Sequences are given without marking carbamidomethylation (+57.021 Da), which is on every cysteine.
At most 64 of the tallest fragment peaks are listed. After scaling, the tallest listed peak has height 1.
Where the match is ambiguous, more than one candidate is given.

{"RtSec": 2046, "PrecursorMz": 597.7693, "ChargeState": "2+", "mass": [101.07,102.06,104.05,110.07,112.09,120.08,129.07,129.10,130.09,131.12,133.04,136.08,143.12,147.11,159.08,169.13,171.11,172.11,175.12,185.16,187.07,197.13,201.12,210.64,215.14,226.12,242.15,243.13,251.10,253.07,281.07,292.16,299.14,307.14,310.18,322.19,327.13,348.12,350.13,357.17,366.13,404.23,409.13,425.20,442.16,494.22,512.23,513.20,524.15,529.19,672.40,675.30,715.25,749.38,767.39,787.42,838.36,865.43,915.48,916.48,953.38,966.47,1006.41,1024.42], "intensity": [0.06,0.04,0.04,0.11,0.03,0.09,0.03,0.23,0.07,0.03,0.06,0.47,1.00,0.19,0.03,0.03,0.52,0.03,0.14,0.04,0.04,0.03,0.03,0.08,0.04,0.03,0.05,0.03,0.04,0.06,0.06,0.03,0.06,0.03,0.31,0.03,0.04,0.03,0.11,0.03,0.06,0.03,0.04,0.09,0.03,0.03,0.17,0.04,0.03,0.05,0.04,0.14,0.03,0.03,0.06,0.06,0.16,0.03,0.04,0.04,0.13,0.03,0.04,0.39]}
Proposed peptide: AVADYYSDYK [99%]
Molecular formula: C55H75N11O19; Mass error: -0.0 ppm; Explained intensity: 74%; Bond coverage: 8 of 9; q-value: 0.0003; Protein: V-type proton ATPase subunit (LOC116298572, A0A6P8ICU1)
What each peak is:
* 143.12 = a2
* 171.11 = b2
* 136.08 = imm Y
* 1024.42 = y8
* 310.18 = y2
* 129.10 = y1-H2O
* 147.11 = y1
* 512.23 = y4
* 838.36 = y6
* 675.30 = y5
* 953.38 = y7
* 350.13 = internal ADY
* 425.20 = y3
* 130.09 = y1-NH3
* 299.14 = internal YY-CO
* 366.13 = internal YSD
* 242.15 = b3
* 529.19 = internal DYYS
* 251.10 = internal YS
* 1006.41 = y8-H2O
* 187.07 = internal AD
* 327.13 = internal YY
* 513.20 = internal ADYY
* 442.16 = internal DYY
* 292.16 = y2-H2O
* 494.22 = y4-H2O
* 159.08 = internal AD-CO
* 357.17 = b4
* 348.12 = internal YSD-H2O

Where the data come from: Taxonomy: Actinia fragacea. Conditions of this sample: material: nematocysts; extract: SDT buffer protein extract, trypsin digest. The peptides come from proteins digested with trypsin. Tandem mass spectra were obtained on Q Exactive HF.